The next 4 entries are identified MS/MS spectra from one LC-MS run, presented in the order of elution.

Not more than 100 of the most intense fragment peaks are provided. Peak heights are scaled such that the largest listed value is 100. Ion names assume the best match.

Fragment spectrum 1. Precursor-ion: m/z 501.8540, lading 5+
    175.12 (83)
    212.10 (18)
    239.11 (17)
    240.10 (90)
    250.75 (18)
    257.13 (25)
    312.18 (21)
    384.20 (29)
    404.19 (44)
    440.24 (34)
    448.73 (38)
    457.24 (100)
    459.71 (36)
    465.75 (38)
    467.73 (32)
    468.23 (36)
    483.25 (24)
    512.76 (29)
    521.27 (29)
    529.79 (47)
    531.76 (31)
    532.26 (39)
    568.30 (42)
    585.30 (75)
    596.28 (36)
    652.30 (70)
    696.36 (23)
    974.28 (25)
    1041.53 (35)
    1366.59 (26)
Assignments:
| m/z | ion |
|---|---|
| 175.12 | y1 |
| 312.18 | y2 |
| 440.24 | y3 |
| 568.30 | y4 |
| 696.36 | y5 |
| 457.24 | b7^2 |
| 1041.53 | b8 |
| 521.27 | b8^2 |
| 585.30 | b9^2 |
| 404.19 | y6-NH3^2 |
| 468.23 | y7-NH3^2 |
| 532.26 | y8-NH3^2 |
| 596.28 | y9-NH3^2 |
| 384.20 | b6-H2O^2 |
| 448.73 | b7-NH3^2 |
| 512.76 | b8-NH3^2 |
| 257.13 | QQ internal |
Potential peptides:
1. KLREEEQQQQQQQQQQQHR: 0.90
Modifications: none
Protein: Inner nuclear membrane protein Man1 (Lemd3, Q9WU40)
Residues the ladder does not order: K1-Q7

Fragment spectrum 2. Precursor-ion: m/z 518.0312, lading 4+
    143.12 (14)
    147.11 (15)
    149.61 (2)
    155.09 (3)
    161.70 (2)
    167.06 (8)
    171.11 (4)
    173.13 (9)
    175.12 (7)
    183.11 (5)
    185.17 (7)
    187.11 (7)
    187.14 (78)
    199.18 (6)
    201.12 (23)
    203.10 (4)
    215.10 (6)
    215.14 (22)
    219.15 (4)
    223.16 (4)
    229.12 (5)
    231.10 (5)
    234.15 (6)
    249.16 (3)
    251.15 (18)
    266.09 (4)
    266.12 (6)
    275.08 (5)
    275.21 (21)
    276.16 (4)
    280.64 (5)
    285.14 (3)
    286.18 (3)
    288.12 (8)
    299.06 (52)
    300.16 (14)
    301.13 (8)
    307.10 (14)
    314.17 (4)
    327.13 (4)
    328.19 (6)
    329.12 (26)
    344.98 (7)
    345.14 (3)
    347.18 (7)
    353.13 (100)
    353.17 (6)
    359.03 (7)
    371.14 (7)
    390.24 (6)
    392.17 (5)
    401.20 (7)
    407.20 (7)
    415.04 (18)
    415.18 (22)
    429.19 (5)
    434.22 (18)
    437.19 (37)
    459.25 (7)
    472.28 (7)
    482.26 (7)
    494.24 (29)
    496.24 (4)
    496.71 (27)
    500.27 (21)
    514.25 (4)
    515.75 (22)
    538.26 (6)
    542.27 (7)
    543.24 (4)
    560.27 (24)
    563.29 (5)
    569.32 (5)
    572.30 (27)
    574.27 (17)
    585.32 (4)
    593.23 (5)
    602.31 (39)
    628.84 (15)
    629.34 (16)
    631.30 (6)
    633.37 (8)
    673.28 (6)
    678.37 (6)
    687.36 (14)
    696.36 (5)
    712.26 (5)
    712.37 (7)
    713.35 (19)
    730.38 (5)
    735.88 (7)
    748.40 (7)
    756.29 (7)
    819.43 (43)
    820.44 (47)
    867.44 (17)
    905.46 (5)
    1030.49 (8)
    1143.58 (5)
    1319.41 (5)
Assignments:
| m/z | ion |
|---|---|
| 147.11 | y1 |
| 275.21 | y2 |
| 390.24 | y3 |
| 730.38 | y6 |
| 867.44 | y7 |
| 434.22 | y7^2 |
| 515.75 | y8^2 |
| 1143.58 | y9 |
| 572.30 | y9^2 |
| 628.84 | y10^2 |
| 678.37 | y11^2 |
| 735.88 | y12^2 |
| 201.12 | b2 |
| 500.27 | b5 |
| 187.11 | y3-NH3^2 |
| 713.35 | y6-NH3 |
| 563.29 | y9-H2O^2 |
| 183.11 | b2-H2O |
| 482.26 | b5-H2O |
| 696.36 | b7-H2O |
| 173.13 | a2 |
| 472.28 | a5 |
| 288.12 | TEG internal |
| 300.16 | EGL internal |
| 314.17 | VDV internal |
| 328.19 | LVD internal |
| 401.20 | TEGL internal |
| 429.19 | YHQ internal |
| 629.34 | y10^2 isotope |
Potential peptides:
1. VTEGLVDVILYHQPDDKK: 0.99
Modifications: none
Protein: Heterogeneous nuclear ribonucleoprotein Q (Hnrnpr, Q8VHM5)
Residues the ladder does not order: V1-T2, E3-L5, Q13-D15

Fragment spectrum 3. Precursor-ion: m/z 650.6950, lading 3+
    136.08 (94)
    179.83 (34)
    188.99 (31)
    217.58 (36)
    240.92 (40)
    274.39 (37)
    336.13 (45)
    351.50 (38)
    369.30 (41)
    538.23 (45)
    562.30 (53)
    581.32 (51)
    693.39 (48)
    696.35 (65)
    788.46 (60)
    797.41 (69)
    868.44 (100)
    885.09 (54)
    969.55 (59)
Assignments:
| m/z | ion |
|---|---|
| 581.32 | y5 |
| 696.35 | y6 |
| 797.41 | y7 |
| 868.44 | y8 |
| 693.39 | b6 |
| 969.55 | b8 |
| 562.30 | b5-H2O |
| 788.46 | b7-H2O |
| 136.08 | immonium Y |
Potential peptides:
1. ETLVHIIYLATDYGTIK: 0.90
Modifications: none
Residues the ladder does not order: E1-I6, I7-Y8, Y13-K17

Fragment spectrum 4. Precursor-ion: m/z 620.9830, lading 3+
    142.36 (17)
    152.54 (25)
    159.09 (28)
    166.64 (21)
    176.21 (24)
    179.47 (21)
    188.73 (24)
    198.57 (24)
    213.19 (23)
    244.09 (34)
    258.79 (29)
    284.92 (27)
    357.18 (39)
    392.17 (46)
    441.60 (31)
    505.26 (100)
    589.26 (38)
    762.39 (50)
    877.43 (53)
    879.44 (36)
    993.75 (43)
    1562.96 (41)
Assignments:
| m/z | ion |
|---|---|
| 392.17 | y3 |
| 505.26 | y4 |
| 762.39 | y7 |
| 877.43 | y8 |
| 244.09 | b2 |
| 357.18 | b3 |
| 159.09 | immonium W |
Potential peptides:
1. ENLWLNLTDGSILC[+57.0215]GR: 0.90
Modifications: carbamidomethylation on C14
Protein: Ubiquitin carboxyl-terminal hydrolase 5 (Usp5, P56399)
Residues the ladder does not order: E1-N2, W4-T8, G10-I12, C14-R16

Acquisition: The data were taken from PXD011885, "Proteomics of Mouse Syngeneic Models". Sample origin: Mus musculus. Experimental condition: strain: EL4; tumor type: T cell lymphoma; extract: membrane-enriched fraction. Proteins were digested with trypsin. The fragmentation method was HCD, and the measurements were made on Q Exactive.